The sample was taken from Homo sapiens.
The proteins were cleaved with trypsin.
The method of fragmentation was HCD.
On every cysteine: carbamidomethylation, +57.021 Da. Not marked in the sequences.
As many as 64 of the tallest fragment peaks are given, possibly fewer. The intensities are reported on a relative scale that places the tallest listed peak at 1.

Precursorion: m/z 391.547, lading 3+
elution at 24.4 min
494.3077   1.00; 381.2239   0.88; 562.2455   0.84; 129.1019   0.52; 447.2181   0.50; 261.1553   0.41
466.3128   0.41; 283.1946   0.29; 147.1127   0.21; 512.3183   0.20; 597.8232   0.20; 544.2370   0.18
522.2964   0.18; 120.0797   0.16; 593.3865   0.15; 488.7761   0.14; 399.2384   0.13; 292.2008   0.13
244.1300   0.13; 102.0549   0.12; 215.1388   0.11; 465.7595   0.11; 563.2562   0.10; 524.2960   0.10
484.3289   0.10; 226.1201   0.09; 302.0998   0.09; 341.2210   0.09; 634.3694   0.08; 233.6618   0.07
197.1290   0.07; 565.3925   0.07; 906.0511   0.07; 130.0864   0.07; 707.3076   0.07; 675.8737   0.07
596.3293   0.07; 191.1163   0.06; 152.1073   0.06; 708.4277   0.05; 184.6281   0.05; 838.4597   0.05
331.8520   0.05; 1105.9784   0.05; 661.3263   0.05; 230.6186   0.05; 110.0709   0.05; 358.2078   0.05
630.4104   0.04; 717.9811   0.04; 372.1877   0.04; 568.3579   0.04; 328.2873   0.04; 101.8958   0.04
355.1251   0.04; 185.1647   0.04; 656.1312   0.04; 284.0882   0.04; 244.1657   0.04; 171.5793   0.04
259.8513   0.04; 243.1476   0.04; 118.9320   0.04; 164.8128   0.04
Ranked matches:
* ELRLVDGENK	0.99
Modifications: none | Formula: C49H85N15O18 | Theoretical neutral mass: 1171.6197 Da | Explained intensity: 62% | Cleavages seen: 8 of 9 | From protein: Scavenger receptor cysteine-rich type 1 protein M130 (CD163, Q86VB7) | Species: Homo sapiens | Measured neutral mass: 1171.619 Da
What each peak is: 494.31 -> b4-H2O; 381.22 -> b3-H2O; 562.25 -> y5; 129.10 -> y1-H2O; 447.22 -> y4; 261.16 -> y2; 147.11 -> y1; 512.32 -> b4; 544.24 -> y5-H2O; 522.30 -> y9 2+; 399.24 -> b3; 244.13 -> y2-NH3; 102.05 -> a1; 215.14 -> a2; 465.76 -> y8 2+; 302.10 -> int(DGE); 130.09 -> y1-NH3; 191.12 -> b3-H2O 2+; 372.19 -> y3-H2O; 284.09 -> int(DGE-H2O)